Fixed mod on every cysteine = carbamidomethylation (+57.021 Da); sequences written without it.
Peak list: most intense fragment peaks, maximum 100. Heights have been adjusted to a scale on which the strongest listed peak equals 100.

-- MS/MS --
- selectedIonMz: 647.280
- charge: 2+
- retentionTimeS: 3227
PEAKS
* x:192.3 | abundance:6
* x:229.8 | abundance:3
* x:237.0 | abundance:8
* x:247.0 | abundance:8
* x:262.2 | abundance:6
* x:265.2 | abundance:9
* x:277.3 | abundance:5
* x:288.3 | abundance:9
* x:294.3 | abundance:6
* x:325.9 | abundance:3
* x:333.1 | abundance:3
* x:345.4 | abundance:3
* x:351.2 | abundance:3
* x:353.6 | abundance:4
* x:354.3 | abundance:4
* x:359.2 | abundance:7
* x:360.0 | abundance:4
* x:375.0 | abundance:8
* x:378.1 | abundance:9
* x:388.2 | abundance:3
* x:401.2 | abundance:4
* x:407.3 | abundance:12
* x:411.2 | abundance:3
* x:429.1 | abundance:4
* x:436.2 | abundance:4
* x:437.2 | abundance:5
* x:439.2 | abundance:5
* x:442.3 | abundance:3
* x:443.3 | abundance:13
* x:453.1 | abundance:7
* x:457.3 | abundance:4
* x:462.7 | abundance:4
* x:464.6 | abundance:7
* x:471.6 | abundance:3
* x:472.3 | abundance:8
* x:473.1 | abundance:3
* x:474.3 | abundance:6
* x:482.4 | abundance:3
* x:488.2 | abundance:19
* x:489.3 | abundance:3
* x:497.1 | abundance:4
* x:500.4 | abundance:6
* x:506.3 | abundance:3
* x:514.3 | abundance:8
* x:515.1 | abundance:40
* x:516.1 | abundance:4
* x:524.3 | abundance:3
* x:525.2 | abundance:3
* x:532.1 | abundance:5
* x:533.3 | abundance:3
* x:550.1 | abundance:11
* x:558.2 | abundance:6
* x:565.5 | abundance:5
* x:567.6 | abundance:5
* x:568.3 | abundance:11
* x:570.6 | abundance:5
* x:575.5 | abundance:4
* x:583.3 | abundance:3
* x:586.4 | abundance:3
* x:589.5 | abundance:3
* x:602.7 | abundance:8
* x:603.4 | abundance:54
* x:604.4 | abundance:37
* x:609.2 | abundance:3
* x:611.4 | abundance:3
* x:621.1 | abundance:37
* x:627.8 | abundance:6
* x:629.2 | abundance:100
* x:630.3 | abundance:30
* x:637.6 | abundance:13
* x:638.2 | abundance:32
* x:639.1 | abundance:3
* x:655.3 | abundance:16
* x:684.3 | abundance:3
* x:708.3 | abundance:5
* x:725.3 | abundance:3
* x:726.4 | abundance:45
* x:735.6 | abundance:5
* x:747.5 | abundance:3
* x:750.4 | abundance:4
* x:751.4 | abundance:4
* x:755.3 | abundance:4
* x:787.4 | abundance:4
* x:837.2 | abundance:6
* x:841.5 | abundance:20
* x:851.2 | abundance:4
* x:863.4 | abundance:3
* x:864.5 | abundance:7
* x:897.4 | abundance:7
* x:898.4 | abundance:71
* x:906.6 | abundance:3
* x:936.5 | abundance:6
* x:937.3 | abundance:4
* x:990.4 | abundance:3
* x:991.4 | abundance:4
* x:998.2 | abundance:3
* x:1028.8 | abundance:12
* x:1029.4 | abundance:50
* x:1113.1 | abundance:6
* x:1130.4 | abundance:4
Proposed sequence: YTMGDAPDFDR(+6)
Match probability: 99%
Mods: a heavy SILAC label on R11; Backbone bonds with an ion: 7 of 10; Measured neutral mass: 1292.545 Da; Order taken from the database: Y1-T2, F9-R11
Explained peaks: b2-H2O 247.0, b2 265.2, b3-H2O 378.1, y3 443.3, y9^2+ 515.1, y4 558.2, b5 568.3, parent-H2O^2+ 638.2, y5 655.3, y6 726.4, y7 841.5, y8 898.4, y9 1029.4

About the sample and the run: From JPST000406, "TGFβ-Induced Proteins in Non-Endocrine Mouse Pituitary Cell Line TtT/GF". The sample derives from Mus musculus. Experimental condition: strain: TtT/GF; material: cultured cells; silac mix: vehicle (light) and SB431542 TGFβ receptor I inhibitor (heavy); fraction: fraction 1. The enzyme used for digestion was trypsin. The instrument used was LTQ Orbitrap. Fragment masses are of low resolution, good to about 0.5 m/z.